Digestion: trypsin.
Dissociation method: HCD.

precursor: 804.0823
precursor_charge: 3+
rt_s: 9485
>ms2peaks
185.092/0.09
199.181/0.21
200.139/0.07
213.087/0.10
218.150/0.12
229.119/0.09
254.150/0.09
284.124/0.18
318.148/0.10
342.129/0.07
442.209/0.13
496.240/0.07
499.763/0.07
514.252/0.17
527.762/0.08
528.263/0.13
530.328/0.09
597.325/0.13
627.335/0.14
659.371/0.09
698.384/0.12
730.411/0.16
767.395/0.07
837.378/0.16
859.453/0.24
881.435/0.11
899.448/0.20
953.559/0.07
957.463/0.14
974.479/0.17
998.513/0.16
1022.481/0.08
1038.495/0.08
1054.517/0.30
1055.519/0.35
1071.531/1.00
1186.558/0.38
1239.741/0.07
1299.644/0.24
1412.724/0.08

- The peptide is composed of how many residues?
  22 residues long.

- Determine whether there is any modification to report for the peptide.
  None.

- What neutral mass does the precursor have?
  Applying (m/z − 1.00728) × 3 yields 2409.225 Da.

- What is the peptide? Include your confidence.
  PSTVELGTNVLIDPDEAEILER
How sure: high

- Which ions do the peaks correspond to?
  b2 (185.092), internal-DP (213.087), internal-VE (229.119), internal-PDE (342.129), b5-18 (496.240), b5 (514.252), y4 (530.328), b6 (627.335), y5 (659.371), y6 (730.411), b8-18 (767.395), y7 (859.453), b9-18 (881.435), b9 (899.448), y8 (974.479), b10 (998.513), y9 (1071.531), y10 (1186.558), y11 (1299.644), y12 (1412.724)